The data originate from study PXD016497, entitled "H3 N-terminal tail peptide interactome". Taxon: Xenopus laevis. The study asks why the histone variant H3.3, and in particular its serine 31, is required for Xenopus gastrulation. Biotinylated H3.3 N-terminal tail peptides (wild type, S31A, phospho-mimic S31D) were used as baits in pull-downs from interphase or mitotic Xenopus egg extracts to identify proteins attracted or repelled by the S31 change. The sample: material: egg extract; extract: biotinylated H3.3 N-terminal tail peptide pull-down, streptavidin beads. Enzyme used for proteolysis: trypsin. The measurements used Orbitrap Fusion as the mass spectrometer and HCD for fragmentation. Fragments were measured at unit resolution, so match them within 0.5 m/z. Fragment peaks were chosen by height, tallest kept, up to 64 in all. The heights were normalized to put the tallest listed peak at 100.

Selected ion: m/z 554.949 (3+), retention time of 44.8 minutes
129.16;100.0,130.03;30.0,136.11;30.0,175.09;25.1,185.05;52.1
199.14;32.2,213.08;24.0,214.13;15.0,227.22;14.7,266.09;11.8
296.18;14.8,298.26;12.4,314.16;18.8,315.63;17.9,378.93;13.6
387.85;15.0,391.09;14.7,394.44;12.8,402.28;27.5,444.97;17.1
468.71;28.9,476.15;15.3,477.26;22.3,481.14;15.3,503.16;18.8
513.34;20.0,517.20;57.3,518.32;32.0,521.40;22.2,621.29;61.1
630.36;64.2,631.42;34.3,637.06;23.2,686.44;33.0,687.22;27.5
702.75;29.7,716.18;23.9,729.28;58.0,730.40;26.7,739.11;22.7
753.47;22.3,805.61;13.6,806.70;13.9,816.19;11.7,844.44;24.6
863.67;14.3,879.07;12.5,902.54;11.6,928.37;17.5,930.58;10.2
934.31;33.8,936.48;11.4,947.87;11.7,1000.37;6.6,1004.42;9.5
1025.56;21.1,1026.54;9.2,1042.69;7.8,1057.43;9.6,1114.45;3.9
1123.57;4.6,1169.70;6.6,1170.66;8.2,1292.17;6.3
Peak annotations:
136.11: imm. Y
175.09: y1
315.63: y5++
402.28: y3
517.20: y4 or b9++
621.29: b5
630.36: y5
686.44: b12-H2O++
729.28: y6
730.40: y6 isotope
844.44: y7
934.31: b8
1042.69: y9
Rank 1: KEAEYPTDVLDQVR (confidence 99%)
Elemental formula: C72H115N19O26
Theoretical neutral mass: 1661.8261 Da
Matched intensity: 32%
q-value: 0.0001
Taxon: Xenopus laevis